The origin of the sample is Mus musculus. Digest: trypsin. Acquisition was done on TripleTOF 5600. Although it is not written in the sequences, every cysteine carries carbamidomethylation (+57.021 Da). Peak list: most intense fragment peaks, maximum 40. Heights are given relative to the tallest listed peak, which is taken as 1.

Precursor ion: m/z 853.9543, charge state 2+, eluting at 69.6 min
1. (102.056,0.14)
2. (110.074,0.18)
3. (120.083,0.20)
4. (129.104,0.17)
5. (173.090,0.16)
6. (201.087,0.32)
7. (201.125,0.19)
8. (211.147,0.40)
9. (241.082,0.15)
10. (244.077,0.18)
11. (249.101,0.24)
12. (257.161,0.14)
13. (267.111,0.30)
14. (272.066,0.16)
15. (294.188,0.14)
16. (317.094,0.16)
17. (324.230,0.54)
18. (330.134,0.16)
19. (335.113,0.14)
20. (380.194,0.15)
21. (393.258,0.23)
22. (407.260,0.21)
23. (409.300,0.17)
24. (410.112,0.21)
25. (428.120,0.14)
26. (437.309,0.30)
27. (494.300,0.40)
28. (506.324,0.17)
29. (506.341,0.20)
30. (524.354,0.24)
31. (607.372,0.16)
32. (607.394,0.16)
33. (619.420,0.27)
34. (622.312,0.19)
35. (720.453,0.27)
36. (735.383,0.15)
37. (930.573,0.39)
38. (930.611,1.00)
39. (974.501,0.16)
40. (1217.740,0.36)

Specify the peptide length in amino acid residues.
15 amino acid residues.

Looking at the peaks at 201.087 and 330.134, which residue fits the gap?
The gap comes to 129.047. The residue that fits is glutamate (E), residue mass 129.043.

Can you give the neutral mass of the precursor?
(m/z − 1.00728) × 2 = 1705.894 Da.

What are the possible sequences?
AEECSSIPILLSLFK
ID confidence: 99%
Lower-ranked matches: none

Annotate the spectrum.
407.260 y3 | 494.300 y4 | 607.372 y5 | 720.453 y6 | 930.611 y8 | 1217.740 y11 | 201.087 b2 | 330.134 b3 | 173.090 a2 | 437.309 int(IPIL) | 102.056 immonium E | 120.083 immonium F

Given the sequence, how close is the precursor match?
The m/z should be 853.9553 in theory, so the error is -1.2 ppm.

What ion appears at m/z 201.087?
The peak at m/z 201.087 comes from b2, that is, the first 2 residues (AE), charge 1+.

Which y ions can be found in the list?
y3, y4, y5, y6, y8 and y11.

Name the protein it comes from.
Dynein axonemal heavy chain 8 (Dnah8, Q91XQ0), residues 2916 to 2930.